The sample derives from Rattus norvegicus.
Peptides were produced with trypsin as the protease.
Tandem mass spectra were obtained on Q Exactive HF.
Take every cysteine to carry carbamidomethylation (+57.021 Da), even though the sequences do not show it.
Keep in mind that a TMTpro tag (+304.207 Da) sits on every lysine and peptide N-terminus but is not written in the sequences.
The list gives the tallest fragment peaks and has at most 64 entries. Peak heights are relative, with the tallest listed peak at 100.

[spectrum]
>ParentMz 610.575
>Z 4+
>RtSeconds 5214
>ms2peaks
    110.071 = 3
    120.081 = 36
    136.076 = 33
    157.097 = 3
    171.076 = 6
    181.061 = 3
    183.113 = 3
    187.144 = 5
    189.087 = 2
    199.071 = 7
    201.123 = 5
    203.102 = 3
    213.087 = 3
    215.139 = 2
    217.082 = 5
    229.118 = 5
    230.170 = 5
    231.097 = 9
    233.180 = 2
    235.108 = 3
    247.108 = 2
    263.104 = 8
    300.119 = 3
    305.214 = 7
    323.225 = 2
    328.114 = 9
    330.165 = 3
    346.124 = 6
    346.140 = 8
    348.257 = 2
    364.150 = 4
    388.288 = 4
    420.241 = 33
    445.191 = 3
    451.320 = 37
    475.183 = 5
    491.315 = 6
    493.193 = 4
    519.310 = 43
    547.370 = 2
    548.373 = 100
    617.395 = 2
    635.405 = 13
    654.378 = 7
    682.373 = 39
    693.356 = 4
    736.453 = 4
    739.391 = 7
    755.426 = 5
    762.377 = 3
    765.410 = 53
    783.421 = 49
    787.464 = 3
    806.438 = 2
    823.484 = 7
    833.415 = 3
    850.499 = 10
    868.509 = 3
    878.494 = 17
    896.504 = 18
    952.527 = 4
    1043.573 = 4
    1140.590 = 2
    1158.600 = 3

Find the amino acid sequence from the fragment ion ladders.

The precursor ion at m/z 610.575 carries charge 4+, so its neutral mass is 2438.271 Da.

y series (read from the C-terminus; start 19.018, water plus a proton):
y1 451.320: +432.302 = K(+304.21)
y2 548.373: +97.053 = P
y3 635.405: +87.032 = S
y4 736.453: +101.048 = T
y5 823.484: +87.031 = S
y6 952.527: +129.043 = E
Last y -> MH+ (whole peptide): 1486.75 = unidentified residues

The b series goes from the N-terminus, and its starting value is a proton (1.007):
b1 420.241: +419.234 = D with the terminal +304.21
b2 519.310: +99.069 = V
b3 682.373: +163.063 = Y
b4 783.421: +101.048 = T
b5 896.504: +113.083 = L/I
b6 1043.573: +147.069 = F
b7 1158.600: +115.027 = D

Between the cleavages of b 1158.600 and y 952.527, by the precursor mass: 329.16 = unidentified residues

Putting the steps together: DVYTLFD(329.16 Da)ESTSPK. This is not a full sequence. Read L as L or I.

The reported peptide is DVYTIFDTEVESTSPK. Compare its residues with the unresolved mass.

TEV weighs 329.159, for the gap of 329.16.
Total: 2438.271 Da calculated, 2438.271 Da from the precursor.

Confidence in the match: 0.99
Interpreted peaks: 451.320 = y1, 548.373 = y2, 635.405 = y3, 736.453 = y4, 823.484 = y5, 952.527 = y6, 420.241 = b1, 519.310 = b2, 682.373 = b3, 783.421 = b4, 896.504 = b5, 1043.573 = b6, 1158.600 = b7, 617.395 = y3-18, 765.410 = b4-18, 878.494 = b5-18, 1140.590 = b7-18, 491.315 = a2, 654.378 = a3, 755.426 = a4, 868.509 = a5, 171.076 = internal ST-18, 187.144 = internal TI-28, 189.087 = internal ST, 199.071 = internal DT-18, 201.123 = internal EV-28, 203.102 = internal TE-28, 213.087 = internal TE-18, 215.139 = internal TI, 217.082 = internal DT, 229.118 = internal EV, 231.097 = internal TE, 235.108 = internal FD-28, 263.104 = internal FD, 328.114 = internal DTE-18, 330.165 = internal TEV, 346.124 = internal DTE, 346.140 = internal FDT-18, 364.150 = internal FDT, 445.191 = internal DTEV, 493.193 = internal FDTE, 120.081 = F immonium, 136.076 = Y immonium, 305.214 = tag ion